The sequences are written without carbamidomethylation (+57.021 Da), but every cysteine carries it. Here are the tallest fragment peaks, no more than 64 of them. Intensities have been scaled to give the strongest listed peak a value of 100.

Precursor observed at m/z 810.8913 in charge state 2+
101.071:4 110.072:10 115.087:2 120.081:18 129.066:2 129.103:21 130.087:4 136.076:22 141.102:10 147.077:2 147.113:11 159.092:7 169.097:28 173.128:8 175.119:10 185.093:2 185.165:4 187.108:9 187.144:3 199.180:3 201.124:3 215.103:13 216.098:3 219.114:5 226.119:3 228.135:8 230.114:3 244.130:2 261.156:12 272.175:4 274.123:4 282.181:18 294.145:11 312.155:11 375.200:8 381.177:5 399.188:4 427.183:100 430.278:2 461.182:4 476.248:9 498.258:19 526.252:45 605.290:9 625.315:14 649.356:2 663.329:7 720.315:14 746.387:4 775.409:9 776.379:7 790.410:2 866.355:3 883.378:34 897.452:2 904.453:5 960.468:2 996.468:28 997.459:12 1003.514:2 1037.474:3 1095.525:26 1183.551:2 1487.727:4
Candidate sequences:
* (-17.03)-QTVDVVLYDETNNK (0.99)
Calculated mass: 1619.7679 Da
Matched intensity: 68%
Bond coverage: 11 of 13
From protein: Argonaute-like protein (Tb10.406.0020, Q389P5)
Residues: 502-515
Precursor neutral mass: 1619.768 Da
Peak identities:
101.071 imm. Q
129.103 y1-H2O
130.087 y1-NH3
136.076 imm. Y
147.113 y1
173.128 internal TV-CO
185.093 a2
187.108 internal VD-CO
201.124 internal TV
215.103 internal VD
216.098 internal TN
244.130 y2-NH3
261.156 y2
294.145 b3-H2O
312.155 b3
375.200 y3
399.188 a4
427.183 b4
476.248 y4
498.258 a5
526.252 b5
605.290 y5
625.315 b6
720.315 y6
866.355 y7-NH3
883.378 y7
996.468 y8
1095.525 y9

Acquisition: Organism: Trypanosoma brucei. Sample details: material: cells; time: bloodstream form. Proteins were digested with trypsin. Acquisition instrument: Q Exactive. These are deconvoluted peaks, so an ion of higher charge, the precursor included, can appear at its 1+ m/z.